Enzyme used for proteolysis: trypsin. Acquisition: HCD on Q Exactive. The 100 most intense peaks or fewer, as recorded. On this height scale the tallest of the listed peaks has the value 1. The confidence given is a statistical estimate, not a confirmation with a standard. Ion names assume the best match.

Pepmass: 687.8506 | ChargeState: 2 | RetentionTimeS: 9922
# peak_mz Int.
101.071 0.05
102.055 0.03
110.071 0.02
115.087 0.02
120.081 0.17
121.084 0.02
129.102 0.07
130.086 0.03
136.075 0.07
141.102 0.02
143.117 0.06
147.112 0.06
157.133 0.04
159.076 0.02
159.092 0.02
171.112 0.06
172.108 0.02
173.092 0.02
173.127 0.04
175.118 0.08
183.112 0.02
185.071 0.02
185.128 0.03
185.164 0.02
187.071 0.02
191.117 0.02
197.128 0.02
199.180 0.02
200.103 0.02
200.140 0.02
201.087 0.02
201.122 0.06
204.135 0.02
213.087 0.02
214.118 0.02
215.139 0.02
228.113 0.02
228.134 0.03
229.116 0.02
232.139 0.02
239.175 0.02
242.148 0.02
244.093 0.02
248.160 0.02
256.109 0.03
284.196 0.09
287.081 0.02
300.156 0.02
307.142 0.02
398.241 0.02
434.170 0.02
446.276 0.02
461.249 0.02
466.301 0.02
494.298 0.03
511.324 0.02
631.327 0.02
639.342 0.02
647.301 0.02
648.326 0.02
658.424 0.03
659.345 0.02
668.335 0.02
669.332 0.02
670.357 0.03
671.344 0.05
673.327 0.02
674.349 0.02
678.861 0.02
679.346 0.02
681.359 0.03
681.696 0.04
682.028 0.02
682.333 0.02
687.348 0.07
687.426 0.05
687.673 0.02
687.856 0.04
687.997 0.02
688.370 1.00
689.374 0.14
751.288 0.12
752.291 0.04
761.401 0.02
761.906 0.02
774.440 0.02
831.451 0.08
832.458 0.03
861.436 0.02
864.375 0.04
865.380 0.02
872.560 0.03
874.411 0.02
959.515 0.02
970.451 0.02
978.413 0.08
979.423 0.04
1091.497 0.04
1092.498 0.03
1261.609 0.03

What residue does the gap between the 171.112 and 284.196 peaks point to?
The separation is 113.084, consistent with leucine or isoleucine (L/I) at residue mass 113.084.

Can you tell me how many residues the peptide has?
12 residues long.

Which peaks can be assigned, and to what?
- y1 +K, 147.112
- y2 +C[+57.0215], 307.142
- y6, 751.288
- y7 +I, 864.375
- y8 +N, 978.413
- y9 +L, 1091.497
- y11 +GL, 1261.609
- b2 +IG, 171.112
- b3 +L, 284.196
- b5 +LN, 511.324
- y1-H2O, 129.102
- y1-NH3, 130.086
- b5-NH3, 494.298
- a2, 143.117
- internal IGE, 300.156
- internal GLLN, 398.241
- imm E, 102.055
- y6 13C, 752.291
- y7 13C, 865.380
- y8 13C, 979.423
- y9 13C, 1092.498

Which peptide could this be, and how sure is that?
IGLLNIGEEEC[+57.0215]K
Conf.: 99%